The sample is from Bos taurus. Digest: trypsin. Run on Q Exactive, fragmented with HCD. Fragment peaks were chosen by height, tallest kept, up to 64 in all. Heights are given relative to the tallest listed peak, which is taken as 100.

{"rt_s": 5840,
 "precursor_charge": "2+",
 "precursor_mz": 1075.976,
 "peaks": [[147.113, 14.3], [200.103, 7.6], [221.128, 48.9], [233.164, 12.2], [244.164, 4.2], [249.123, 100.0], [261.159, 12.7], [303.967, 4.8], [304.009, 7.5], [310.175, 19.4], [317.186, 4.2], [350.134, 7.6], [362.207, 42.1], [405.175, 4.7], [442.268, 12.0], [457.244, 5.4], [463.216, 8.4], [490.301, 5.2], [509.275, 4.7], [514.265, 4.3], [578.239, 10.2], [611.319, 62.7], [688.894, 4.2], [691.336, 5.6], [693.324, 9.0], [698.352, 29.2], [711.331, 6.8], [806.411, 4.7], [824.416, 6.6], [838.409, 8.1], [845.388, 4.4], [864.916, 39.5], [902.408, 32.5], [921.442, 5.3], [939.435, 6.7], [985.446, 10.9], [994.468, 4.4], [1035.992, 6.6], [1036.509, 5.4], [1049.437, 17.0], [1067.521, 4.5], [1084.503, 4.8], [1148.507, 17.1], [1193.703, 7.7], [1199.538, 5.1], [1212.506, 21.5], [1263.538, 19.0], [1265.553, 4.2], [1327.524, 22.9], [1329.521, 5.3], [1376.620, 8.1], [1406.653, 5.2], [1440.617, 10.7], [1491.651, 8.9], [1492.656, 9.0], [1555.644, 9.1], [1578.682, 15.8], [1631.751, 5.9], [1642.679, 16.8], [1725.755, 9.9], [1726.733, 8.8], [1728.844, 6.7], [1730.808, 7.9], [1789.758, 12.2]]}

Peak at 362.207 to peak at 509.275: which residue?
The step is 147.068; phenylalanine (F) has residue mass 147.068 and matches it.

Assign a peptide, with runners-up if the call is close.
TFIFSDLDYM(ox)GM(ox)SPGFYK, probability 0.99

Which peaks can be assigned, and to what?
249.123 b2, 611.319 y5, 221.128 a2, 362.207 b3, 902.408 y8, 698.352 y6, 1327.524 y11, 1212.506 y10, 310.175 y2, 1263.538 y11-CH4SO, 1148.507 y10-CH4SO, 1049.437 y9, 1642.679 y14, 1578.682 y14-CH4SO, 147.113 y1, 261.159 internal-FI, 1789.758 y15, 233.164 internal-FI-CO, 985.446 y9-CH4SO, 1440.617 y12, 1555.644 y13, 1492.656 y13-CH4SO M+1, 693.324 b6-H2O, 1491.651 y13-CH4SO, 463.216 internal-IFSD, 838.409 y8-CH4SO, 1376.620 y12-CH4SO, 350.134 internal-FSD, 711.331 b6, 939.435 b8, 824.416 b7, 457.244 y3, 921.442 b8-H2O, 1084.503 b9-H2O, 509.275 b4, 806.411 b7-H2O, 845.388 y7, 514.265 y4

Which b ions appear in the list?
b2, b3, b4, b6, b7 and b8.

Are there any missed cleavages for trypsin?
Missed sites: 0.